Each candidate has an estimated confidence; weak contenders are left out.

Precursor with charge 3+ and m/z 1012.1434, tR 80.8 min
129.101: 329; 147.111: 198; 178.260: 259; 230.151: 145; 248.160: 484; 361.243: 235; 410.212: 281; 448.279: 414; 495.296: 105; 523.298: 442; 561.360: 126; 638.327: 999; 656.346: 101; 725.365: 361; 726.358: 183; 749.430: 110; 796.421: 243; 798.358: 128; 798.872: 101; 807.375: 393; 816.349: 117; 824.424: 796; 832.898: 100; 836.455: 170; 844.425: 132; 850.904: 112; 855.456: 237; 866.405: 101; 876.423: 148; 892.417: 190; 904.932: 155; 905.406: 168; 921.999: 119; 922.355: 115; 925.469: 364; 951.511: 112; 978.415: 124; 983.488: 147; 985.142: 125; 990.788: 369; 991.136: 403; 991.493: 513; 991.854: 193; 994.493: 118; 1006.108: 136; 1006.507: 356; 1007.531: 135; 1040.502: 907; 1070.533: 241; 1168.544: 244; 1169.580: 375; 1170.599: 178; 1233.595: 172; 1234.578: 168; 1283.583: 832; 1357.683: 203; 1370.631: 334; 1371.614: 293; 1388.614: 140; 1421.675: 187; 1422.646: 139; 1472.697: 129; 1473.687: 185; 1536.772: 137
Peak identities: 129.101 [y1-H2O+]; 147.111 [y1+]; 230.151 [y2-H2O+]; 248.160 [y2+]; 361.243 [y3+]; 410.212 [b4+]; 448.279 [y4+]; 523.298 [b5+]; 561.360 [y5+]; 638.327 [b6+]; 725.365 [b7+]; 749.430 [y7+]; 798.358 [b15-H2O++]; 798.872 [b15-NH3++]; 807.375 [b15++]; 824.424 [b8+]; 832.898 [y15++]; 844.425 [y16-CH4SO++]; 850.904 [b16++]; 876.423 [y16++]; 892.417 [b17-H2O++]; 925.469 [b9+]; 1040.502 [b10+]; 1070.533 [y10+]; 1168.544 [b11+]; 1233.595 [y11+]; 1283.583 [b12+]; 1357.683 [y13-CH4SO+]; 1370.631 [b13+]; 1421.675 [y13+]
Rank 1: RD[-18.0106]GVLDSVTDQDSKDSTYSM[+15.9949]SSTLSLTK (confidence 85%)
Mods: dehydration on D2 and oxidation on M20 | Elemental formula: C124H204N34O52S | Calculated monoisotopic mass: 3033.4085 Da | Cleavages seen: 20 of 27 | Measured neutral mass: 3033.408 Da | Residues the ladder does not order: R1-V4, K14-D15, S19-S21, S22-T23

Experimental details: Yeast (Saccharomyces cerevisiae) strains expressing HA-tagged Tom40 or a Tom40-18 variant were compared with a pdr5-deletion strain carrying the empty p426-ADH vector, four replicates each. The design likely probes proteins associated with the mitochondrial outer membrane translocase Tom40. Recorded for this sample: organism: Saccharomyces cerevisiae. The protein sample was treated with trypsin for digestion. MS2 fragmentation method: HCD.